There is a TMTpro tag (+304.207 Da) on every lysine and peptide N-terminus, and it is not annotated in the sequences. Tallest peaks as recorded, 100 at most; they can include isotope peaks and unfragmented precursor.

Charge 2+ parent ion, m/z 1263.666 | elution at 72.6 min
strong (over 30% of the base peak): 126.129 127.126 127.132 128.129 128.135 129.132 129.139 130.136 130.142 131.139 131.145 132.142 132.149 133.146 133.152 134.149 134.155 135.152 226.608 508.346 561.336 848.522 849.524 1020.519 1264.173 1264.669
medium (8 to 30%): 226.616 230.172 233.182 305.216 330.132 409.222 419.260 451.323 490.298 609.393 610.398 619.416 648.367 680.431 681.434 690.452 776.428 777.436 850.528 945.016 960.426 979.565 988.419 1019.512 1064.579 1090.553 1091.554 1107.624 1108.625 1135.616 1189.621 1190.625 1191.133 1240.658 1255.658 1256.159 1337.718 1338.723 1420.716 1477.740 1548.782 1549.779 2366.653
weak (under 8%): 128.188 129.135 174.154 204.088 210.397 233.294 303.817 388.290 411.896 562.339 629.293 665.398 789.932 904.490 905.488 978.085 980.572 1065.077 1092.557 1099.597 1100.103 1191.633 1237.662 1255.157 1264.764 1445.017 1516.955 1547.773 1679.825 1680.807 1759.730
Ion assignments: 135.15 = reporter | 132.14 = reporter | 131.14 = reporter | 848.52 = y6+ | 129.13 = reporter | 127.13 = reporter | 133.15 = reporter | 131.15 = reporter | 130.14 = reporter | 133.15 = reporter | 134.15 = reporter | 130.14 = reporter | 127.13 = reporter | 132.15 = reporter | 128.14 = reporter | 128.13 = reporter | 129.14 = reporter | 849.52 = y6+ isotope | 134.16 = reporter | 508.35 = y2+ | 126.13 = reporter | 561.34 = b3+ | 1020.52 = b7+ isotope | 1019.51 = b7+ | 680.43 = y4+ | 609.39 = y3+ | 1190.63 = b9+ isotope | 1091.55 = b8+ isotope | 1090.55 = b8+ | 490.30 = b2+ | 1189.62 = b9+ | 648.37 = b4+ | 451.32 = y1+ | 776.43 = b5+ | 1107.62 = y9+ | 979.57 = y7+ | 419.26 = b1+ | 681.43 = y4+ isotope | 1337.72 = y11+ | 1108.63 = y9+ isotope | 610.40 = y3+ isotope | 777.44 = b5+ isotope | 850.53 = y6+ 2nd isotope | 305.22 = whole tag | 1338.72 = y11+ isotope | 905.49 = b6+ isotope | 1255.16 = parent-NH3++ | 904.49 = b6+ | 1092.56 = b8+ 2nd isotope | 562.34 = b3+ isotope | 1547.77 = b13+ | 1191.63 = b9+ 2nd isotope | 129.14 = reporter | 980.57 = y7+ isotope
Peptide matches:
1. NAASQQDAVTEGAMPAATGK (near certain)
Chemical formula: C93[13C]14H178N26[15N]4O37S
Share of listed intensity explained: 73%
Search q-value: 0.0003
Taxon: Mus musculus
Measured neutral mass: 2525.317 Da
Stretches of unproven order: T10-E11, G12-A13, P15-A16

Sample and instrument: Species: Mus musculus. Conditions of this sample: run type: fraction series; material: neocortex; fraction: basic pH fraction 54. Digestion was done with trypsin. Spectra were recorded on Orbitrap Exploris 480 using HCD fragmentation.